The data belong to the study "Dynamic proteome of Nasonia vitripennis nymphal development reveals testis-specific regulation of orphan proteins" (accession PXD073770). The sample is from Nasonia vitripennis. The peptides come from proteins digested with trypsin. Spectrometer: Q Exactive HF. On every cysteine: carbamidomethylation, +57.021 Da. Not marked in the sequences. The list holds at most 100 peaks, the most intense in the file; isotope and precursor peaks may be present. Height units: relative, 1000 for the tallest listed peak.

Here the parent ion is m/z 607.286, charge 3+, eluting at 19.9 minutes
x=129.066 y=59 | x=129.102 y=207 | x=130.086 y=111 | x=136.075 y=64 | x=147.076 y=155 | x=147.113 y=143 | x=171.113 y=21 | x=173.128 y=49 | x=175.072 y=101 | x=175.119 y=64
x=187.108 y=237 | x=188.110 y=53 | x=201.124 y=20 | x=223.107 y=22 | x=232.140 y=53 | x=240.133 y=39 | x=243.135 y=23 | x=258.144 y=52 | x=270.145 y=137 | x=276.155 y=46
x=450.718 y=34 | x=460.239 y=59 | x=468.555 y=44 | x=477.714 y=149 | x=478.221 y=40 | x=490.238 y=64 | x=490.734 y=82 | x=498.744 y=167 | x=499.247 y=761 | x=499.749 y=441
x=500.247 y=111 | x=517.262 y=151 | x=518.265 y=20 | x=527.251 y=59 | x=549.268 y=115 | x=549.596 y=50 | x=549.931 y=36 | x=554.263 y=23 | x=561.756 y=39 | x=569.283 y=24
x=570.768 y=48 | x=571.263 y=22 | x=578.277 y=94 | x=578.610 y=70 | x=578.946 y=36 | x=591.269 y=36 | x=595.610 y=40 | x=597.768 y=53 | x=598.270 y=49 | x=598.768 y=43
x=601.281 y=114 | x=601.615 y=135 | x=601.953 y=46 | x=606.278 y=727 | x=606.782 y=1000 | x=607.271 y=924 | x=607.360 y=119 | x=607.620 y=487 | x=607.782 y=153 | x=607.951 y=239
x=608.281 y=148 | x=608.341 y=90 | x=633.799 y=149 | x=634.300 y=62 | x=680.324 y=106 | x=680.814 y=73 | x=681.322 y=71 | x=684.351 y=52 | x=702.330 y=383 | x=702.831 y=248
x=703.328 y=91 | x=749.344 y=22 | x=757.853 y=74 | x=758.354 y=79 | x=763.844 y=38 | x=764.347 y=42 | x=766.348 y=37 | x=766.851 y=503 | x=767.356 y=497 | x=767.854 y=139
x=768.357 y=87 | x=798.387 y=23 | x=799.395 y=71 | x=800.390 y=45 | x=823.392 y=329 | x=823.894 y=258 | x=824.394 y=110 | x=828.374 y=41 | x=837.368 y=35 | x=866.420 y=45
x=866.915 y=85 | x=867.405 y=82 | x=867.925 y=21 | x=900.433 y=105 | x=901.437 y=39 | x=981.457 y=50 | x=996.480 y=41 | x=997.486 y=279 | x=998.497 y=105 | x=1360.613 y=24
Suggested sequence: SSIEHERDVSYGPSEK
Conf.: very strong, 99%
Mods: none
Formula: C76H118N22O30
Calculated mass: 1818.8384 Da
Intensity explained: 53%
Protein: Alpha/beta hydrolase fold-3 domain-containing protein (A0A7M7GFA3)
Location: 42-57
Residues whose order the peaks leave open: P13-S14
Assigned peaks:
* 147.11 = y1
* 276.16 = y2
* 460.24 = y4
* 517.26 = y5
* 680.32 = y6
* 866.42 = y8
* 981.46 = y9
* 569.28 = y10²⁺
* 633.80 = y11²⁺
* 702.33 = y12²⁺
* 766.85 = y13²⁺
* 823.39 = y14²⁺
* 549.27 = y14³⁺
* 866.92 = y15²⁺
* 578.28 = y15³⁺
* 175.07 = b2
* 554.26 = b5
* 477.71 = b8²⁺
* 527.25 = b9²⁺
* 570.77 = b10²⁺
* 1360.61 = b12
* 680.81 = b12²⁺
* 837.37 = b15²⁺
* 129.10 = y1-H2O
* 130.09 = y1-NH3
* 258.14 = y2-H2O
* 499.25 = y5-H2O
* 749.34 = y7-H2O
* 757.85 = y13-H2O²⁺
* 270.15 = b3-H2O
* 561.76 = b10-H2O²⁺
* 763.84 = b14-H2O²⁺
* 764.35 = b14-NH3²⁺
* 828.37 = b15-H2O²⁺
* 147.08 = a2
* 601.28 = precursor-H2O³⁺
* 173.13 = internal SI-CO
* 187.11 = internal VS
* 201.12 = internal SI
* 243.14 = internal IE
* 500.25 = internal ERDV
* 136.08 = imm Y
* 188.11 = internal VS iso1
* 518.27 = y5 iso1
* 578.61 = y15³⁺ iso1
* 578.95 = y15³⁺ iso2
* 601.62 = precursor-H2O³⁺ iso1
* 601.95 = precursor-H2O³⁺ iso2
* 634.30 = y11²⁺ iso1
* 681.32 = y6 iso1
* 702.83 = y12²⁺ iso1
* 703.33 = y12²⁺ iso2
* 758.35 = y13-H2O²⁺ iso1
* 767.36 = y13²⁺ iso1
* 767.85 = y13²⁺ iso2
* 768.36 = y13²⁺ iso3
* 823.89 = y14²⁺ iso1
* 824.39 = y14²⁺ iso2